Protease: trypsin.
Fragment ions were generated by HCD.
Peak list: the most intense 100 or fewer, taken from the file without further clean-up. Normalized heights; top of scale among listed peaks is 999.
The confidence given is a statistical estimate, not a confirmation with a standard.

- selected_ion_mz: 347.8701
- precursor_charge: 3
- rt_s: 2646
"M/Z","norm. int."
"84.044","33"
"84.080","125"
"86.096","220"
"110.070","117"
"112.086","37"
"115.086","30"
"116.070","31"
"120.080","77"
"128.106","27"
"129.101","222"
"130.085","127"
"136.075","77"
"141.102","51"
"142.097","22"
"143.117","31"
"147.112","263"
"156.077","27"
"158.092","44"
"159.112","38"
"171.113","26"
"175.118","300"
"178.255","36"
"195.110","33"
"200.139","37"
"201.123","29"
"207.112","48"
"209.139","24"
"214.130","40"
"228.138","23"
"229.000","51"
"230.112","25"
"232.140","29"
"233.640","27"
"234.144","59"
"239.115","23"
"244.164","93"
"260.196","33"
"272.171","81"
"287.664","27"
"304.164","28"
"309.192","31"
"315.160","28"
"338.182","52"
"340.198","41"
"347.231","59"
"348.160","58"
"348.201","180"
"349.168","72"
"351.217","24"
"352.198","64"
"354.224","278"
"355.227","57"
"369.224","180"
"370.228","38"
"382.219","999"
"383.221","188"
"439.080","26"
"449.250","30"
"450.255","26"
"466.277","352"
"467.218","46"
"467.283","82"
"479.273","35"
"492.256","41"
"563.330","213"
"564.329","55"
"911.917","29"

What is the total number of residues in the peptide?
Its length is 10 residues.

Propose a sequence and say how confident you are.
RGPAPPPPPR, probability 99%

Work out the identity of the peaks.
112.086: imm(R-NH3) | 158.092: y1-NH3 | 175.118: y1 | 214.130: b2 | 233.640: y4++ | 272.171: y2 | 352.198: y3-NH3 | 354.224: a4 | 355.227: a4 isotope | 369.224: y3 | 370.228: y3 isotope | 382.219: b4 | 383.221: b4 isotope | 449.250: y4-NH3 | 466.277: y4 | 467.283: y4 isotope | 479.273: b5 | 563.330: y5 | 564.329: y5 isotope